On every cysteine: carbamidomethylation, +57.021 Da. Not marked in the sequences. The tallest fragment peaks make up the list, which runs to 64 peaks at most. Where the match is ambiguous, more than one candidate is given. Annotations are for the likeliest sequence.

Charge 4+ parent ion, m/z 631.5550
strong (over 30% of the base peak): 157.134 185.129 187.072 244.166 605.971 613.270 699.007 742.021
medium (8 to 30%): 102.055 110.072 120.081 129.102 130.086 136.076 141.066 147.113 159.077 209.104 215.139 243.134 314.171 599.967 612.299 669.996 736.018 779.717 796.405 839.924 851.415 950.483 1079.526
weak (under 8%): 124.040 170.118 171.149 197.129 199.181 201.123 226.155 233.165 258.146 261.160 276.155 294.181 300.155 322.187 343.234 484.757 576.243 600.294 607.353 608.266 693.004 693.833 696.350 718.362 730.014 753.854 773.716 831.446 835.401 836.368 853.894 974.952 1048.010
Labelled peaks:
y18+++: 699.007
y19+++: 742.021
b2: 187.072
a2: 159.077
y20+++: 779.717
y1: 147.113
immonium H: 110.072
y1-H2O: 129.102
int. LEA: 314.171
y1-NH3: 130.086
immonium E: 102.055
y17+++: 669.996
b3: 300.155
y18++: 1048.010
y6: 718.362
y7: 831.446
y2: 276.155
y8++: 484.757
y2-H2O: 258.146
Peptide candidates:
- GELESSDQVREHTSHLEAELEK, 90%
Modifications: none | Chemical formula: C104H167N31O42 | Calculated monoisotopic mass: 2522.1885 Da | Share of listed intensity explained: 35% | Source protein: Ribosome-binding protein 1 (RRBP1, Q9P2E9) | Location: 1186-1207 | Organism: Homo sapiens

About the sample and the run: The origin of the sample is Homo sapiens. Sample details: method: Q Exactive, LC-MS/MS. The digestion used trypsin. Fragmentation was done with HCD.